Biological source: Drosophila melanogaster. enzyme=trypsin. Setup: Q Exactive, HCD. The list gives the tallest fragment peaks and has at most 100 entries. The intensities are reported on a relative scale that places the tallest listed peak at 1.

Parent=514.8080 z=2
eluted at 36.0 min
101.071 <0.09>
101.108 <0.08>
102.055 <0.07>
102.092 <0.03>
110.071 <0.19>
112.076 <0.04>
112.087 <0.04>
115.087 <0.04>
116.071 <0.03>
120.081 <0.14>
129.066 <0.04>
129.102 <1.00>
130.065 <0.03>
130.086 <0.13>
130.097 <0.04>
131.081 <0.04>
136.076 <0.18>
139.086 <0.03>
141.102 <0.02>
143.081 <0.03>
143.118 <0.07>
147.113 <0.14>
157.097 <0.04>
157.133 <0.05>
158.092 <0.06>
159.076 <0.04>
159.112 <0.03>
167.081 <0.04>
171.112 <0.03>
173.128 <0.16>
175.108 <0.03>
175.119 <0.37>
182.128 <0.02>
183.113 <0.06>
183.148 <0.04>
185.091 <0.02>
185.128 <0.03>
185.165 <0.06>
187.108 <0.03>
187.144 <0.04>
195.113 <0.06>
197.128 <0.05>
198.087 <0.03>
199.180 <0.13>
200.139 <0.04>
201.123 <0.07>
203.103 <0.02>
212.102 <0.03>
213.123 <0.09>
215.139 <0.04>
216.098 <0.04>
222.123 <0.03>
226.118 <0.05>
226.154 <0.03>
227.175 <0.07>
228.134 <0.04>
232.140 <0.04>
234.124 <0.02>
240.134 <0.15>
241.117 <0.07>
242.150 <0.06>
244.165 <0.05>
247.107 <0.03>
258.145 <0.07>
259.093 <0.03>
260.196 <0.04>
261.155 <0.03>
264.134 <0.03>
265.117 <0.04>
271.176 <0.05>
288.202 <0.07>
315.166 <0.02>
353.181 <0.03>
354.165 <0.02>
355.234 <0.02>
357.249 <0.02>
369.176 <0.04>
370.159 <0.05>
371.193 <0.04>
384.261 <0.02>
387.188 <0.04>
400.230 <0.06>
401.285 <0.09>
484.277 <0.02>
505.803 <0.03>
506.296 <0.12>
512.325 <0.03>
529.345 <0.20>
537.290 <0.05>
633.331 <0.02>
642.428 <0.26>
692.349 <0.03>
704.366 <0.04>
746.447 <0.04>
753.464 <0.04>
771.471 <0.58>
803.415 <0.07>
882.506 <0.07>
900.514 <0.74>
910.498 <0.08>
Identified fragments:
Imm-Q: 101.071
a1: 101.108
Imm-E: 102.055
Imm-R-NH3: 112.087
y1-NH3: 158.092
y1: 175.119
b2-H2O: 240.134
b2-NH3: 241.117
b2: 258.145
y2-NH3: 271.176
y2: 288.202
internal-EIQ-H2O: 353.181
internal-IQL: 355.234
b3-H2O: 369.176
b3-NH3: 370.159
internal-EIQ: 371.193
y3-NH3: 384.261
b3: 387.188
y3: 401.285
internal-EIQL: 484.277
parent-H2O²⁺: 505.803
parent-NH3²⁺: 506.296
y4: 529.345
y5: 642.428
y6-H2O: 753.464
y6: 771.471
y7-H2O: 882.506
y7: 900.514
Interpretation: KEEIQLIR
Match probability: 99%
Molecular formula: C45H81N13O14; Monoisotopic mass: 1027.6026 Da; Mass error: -1.1 ppm; Matched intensity: 43%; Order not shown by the fragments: none